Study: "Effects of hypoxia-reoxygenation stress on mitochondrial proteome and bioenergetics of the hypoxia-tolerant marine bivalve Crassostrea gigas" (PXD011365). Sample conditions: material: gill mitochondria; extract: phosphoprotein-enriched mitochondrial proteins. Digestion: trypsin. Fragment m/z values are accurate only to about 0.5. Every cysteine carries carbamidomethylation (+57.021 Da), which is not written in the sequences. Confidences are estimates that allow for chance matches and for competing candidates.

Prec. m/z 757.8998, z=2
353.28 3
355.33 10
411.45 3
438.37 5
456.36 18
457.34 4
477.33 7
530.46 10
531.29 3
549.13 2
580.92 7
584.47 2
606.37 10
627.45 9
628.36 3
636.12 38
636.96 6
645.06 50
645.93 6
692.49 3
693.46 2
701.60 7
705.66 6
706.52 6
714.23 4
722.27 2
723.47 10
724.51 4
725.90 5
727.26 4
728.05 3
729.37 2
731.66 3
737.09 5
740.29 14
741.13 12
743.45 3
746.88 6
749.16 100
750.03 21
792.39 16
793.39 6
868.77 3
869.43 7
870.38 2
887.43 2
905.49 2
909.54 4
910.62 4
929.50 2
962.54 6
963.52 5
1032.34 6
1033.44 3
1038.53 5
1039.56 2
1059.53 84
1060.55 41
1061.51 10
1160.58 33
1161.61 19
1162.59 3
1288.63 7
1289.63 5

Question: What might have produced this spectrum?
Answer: IIQTPGLWETSNR - very strong, 99%

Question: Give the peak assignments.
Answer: p-H2O++ = 749.16, y9 = 1059.53, y11++ = 645.06, y9 13C = 1060.55, y11-H2O++ = 636.12, y10 = 1160.58, y10 13C = 1161.61, b4 = 456.36, y6 = 792.39, y5 = 606.37, y9++ = 530.46, b3 = 355.33, b7 = 723.47, y10++ = 580.92, y4 = 477.33, y11 = 1288.63, y6 13C = 793.39, y8 = 962.54, b7-NH3 = 706.52, y11 13C = 1289.63, b9 = 1038.53, b4-H2O = 438.37, y8 13C = 963.52, b7 13C = 724.51, b4 13C = 457.34, b8 = 909.54, b9 13C = 1039.56, y7 = 905.49, y7-H2O = 887.43

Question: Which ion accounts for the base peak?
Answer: m/z 749.16 is due to p-H2O++, that is, the whole peptide after loss of water.